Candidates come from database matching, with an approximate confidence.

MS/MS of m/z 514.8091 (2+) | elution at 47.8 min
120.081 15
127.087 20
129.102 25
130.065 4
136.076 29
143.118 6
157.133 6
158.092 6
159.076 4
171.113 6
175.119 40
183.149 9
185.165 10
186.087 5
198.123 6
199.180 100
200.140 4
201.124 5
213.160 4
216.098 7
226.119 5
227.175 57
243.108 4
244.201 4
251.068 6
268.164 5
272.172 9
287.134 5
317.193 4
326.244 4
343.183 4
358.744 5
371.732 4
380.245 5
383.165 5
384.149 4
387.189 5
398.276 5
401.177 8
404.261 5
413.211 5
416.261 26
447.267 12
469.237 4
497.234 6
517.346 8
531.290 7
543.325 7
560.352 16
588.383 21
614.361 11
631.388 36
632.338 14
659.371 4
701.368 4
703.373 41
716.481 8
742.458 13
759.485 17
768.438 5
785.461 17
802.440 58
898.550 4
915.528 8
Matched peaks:
143.118: int(VA-28)
158.092: y_1-17
171.113: int(VA)
175.119: y_1
185.165: int(LV-28)
199.180: a_2
213.160: int(LV)
227.175: b_2
317.193: y_3
326.244: b_3
343.183: y_7-18^2
387.189: int(VATD)
416.261: y_4
531.290: y_5
632.338: y_6
703.373: y_7
802.440: y_8
915.528: y_9
Possible peptides: {"ILVATDVAAR": "99%"}
Mods: none | Chemical formula: C45H81N13O14 | Error: +1.0 ppm | Backbone bonds with an ion: 8 of 9 | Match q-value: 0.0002 | Organism: Salpingoeca rosetta

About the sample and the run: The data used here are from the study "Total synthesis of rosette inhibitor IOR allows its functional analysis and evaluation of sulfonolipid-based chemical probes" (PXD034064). Protease for the digest: trypsin.